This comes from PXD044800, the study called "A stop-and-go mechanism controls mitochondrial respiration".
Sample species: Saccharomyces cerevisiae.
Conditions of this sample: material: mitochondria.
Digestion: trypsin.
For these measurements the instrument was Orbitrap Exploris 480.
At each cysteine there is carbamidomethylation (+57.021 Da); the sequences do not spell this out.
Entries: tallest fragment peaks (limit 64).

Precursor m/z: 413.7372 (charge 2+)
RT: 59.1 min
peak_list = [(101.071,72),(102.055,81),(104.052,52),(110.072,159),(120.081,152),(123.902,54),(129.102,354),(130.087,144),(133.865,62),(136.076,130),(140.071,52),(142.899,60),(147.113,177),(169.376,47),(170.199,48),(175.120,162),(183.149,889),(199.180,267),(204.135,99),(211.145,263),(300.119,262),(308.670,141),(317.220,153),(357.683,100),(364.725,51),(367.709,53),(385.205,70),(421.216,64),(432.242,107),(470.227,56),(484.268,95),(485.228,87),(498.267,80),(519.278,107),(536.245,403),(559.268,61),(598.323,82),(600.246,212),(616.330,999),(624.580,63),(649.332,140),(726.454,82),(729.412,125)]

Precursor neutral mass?
825.460 Da [(m/z − 1.00728) × 2].

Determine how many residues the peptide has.
It contains 8 residues.

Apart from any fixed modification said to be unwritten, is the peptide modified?
Negative.

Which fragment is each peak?
y1 147.113; y2 204.135; y3 317.220; y4 432.242; y5 519.278; y6 616.330; y6^2 308.670; y7 729.412; b2 211.145; y1-H2O 129.102; y1-NH3 130.087; y6-H2O 598.323; a2 183.149; int(PSD) 300.119; int(PSDLG) 470.227

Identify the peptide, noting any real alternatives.
PLPSDLGK (very strong, 99%)

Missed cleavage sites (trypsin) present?
There are none.

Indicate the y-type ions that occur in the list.
y1, y2, y3, y4, y5, y6 and y7.